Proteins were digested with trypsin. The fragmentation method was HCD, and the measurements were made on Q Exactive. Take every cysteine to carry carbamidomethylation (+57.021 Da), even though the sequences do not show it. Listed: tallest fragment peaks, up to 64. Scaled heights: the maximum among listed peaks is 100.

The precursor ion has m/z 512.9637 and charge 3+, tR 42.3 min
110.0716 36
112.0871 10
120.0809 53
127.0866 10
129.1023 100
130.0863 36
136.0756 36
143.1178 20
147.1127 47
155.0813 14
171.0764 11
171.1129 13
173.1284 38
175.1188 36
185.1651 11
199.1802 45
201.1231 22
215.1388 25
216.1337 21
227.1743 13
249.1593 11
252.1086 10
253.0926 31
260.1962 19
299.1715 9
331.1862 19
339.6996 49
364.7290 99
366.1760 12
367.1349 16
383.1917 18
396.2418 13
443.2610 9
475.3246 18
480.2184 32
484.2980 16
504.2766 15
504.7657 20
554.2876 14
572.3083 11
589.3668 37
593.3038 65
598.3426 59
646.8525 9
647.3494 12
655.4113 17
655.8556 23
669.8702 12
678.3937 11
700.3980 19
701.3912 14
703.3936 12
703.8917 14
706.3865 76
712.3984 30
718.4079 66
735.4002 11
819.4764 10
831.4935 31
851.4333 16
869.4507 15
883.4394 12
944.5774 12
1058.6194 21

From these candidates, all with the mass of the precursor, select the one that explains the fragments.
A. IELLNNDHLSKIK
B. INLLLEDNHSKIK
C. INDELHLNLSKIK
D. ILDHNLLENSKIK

ILDHNLLENSKIK, candidate D.

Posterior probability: 99%
Matched peaks:
110.0716 imm(H)
129.1023 y1-18
130.0863 y1-17
147.1127 y1
199.1802 a2
216.1337 int SK
227.1743 b2
252.1086 int HN
253.0926 int DH
260.1962 y2
366.1760 int LDH
367.1349 int DHN
443.2610 int NSKI
475.3246 y4
480.2184 int LDHN
589.3668 y5
593.3038 b5
598.3426 y10^2+
646.8525 y11-18^2+
647.3494 y11-17^2+
655.8556 y11^2+
678.3937 a6
700.3980 y6-18
703.3936 y12-18^2+
703.8917 y12-17^2+
706.3865 b6
712.3984 y12^2+
718.4079 y6
819.4764 b7
831.4935 y7
944.5774 y8
1058.6194 y9